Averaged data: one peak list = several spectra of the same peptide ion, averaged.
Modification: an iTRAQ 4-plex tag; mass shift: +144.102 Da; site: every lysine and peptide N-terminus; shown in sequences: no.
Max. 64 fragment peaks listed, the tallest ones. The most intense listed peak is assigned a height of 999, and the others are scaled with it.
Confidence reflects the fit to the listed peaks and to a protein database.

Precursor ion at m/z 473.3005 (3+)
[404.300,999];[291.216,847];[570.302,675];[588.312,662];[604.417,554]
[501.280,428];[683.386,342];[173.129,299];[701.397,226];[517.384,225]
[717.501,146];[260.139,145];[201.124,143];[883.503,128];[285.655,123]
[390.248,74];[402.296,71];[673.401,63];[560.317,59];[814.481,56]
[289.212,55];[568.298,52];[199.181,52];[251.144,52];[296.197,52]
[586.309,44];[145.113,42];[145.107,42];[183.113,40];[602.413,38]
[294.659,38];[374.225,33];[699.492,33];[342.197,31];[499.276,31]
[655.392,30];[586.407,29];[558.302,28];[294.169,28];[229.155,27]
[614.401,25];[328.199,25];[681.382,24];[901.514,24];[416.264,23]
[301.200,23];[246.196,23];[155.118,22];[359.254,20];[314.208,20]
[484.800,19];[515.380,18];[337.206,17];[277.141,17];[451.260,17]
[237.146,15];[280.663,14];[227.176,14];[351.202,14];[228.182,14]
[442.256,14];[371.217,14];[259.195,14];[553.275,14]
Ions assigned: 291.216 = y1 | 404.300 = y2 | 517.384 = y3 | 259.195 = y3^2+ | 604.417 = y4 | 717.501 = y5 | 359.254 = y5^2+ | 588.312 = b4 | 701.397 = b5 | 814.481 = b6 | 901.514 = b7 | 586.407 = y4-18 | 699.492 = y5-18 | 570.302 = b4-18 | 683.386 = b5-18 | 883.503 = b7-18 | 560.317 = a4 | 673.401 = a5 | 173.129 = internal LS-28 | 183.113 = internal LS-18 | 199.181 = internal IL-28 | 201.124 = internal LS | 227.176 = internal IL | 296.197 = internal ILS-18 | 314.208 = internal ILS | 145.107 = tag ion
Possible sequences:
* SQLDILSLLK, probability 99%
Mods: only the fixed ones
Chemical formula: C59[13C]6H116N14[15N]2O18
Calculated mass: 1416.8796 Da
Order taken from the database: S1-D4

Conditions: The analysed material came from Plasmodium falciparum. Acquired with HCD fragmentation.